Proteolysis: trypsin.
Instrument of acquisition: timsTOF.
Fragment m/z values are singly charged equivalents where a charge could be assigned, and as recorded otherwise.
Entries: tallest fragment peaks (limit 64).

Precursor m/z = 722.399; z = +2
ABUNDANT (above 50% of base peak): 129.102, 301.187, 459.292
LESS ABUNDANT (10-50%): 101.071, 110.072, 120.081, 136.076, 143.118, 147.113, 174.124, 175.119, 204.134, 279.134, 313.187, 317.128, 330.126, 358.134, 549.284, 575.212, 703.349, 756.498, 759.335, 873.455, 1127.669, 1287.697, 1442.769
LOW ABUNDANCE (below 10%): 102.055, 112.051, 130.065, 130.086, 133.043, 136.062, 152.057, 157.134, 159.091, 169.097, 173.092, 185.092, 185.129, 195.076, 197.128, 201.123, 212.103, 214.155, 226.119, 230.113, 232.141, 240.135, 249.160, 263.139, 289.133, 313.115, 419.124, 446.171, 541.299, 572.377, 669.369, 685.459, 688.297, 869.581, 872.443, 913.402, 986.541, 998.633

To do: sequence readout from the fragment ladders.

Precursor at m/z 722.399 and 2+, hence neutral mass 1442.783 Da.

y series from the C-terminal end, starting value H2O + H+ (19.018):
y1 147.113: +128.095 = K
y(n) 459.292: +312.179 = a gap (residues unknown)
y(n) 572.377: +113.085 = L/I
y(n) 685.459: +113.082 = L/I
y(n) 756.498: +71.039 = A
y(n) 869.581: +113.083 = L/I
y(n) 998.633: +129.052 = E
y(n) 1127.669: +129.036 = E
y(n) 1287.697: +160.028 = C(+57.02)
Between the last y ion and the whole peptide (MH+): 156.09 = V with the terminal +57.02

b ions, from the N-terminus, starting at a proton (1.007):
b2 317.128: +316.121 = maybe C(+57.02) + R; order not shown
b3 446.171: +129.043 = E
b4 575.212: +129.041 = E
b5 688.297: +113.085 = L/I
b6 759.335: +71.038 = A

Reading, N- to C-terminus: (cam)-VC(cam)EELALL[gap 312.179]K (unresolved stretches are given as masses). Read L as L or I.

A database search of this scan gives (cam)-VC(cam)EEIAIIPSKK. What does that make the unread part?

312.179: PSK, 312.180 by calculation
Peptide mass: 1442.780 Da (calculated).

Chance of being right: 90%
Matched peaks: imm(E) at 102.06 | a1 at 129.10 | y1-NH3 at 130.09 | imm(C(cam)) at 133.04 | y1 at 147.11 | a2 at 289.13 | internal PSK at 313.19 | b2 at 317.13 | internal C(cam)EE at 419.12 | b3 at 446.17 | y4 at 459.29 | y5 at 572.38 | b4 at 575.21 | y6 at 685.46 | b5 at 688.30 | y7 at 756.50 | b6 at 759.34 | y8 at 869.58 | y9 at 998.63 | y10 at 1127.67 | y11 at 1287.70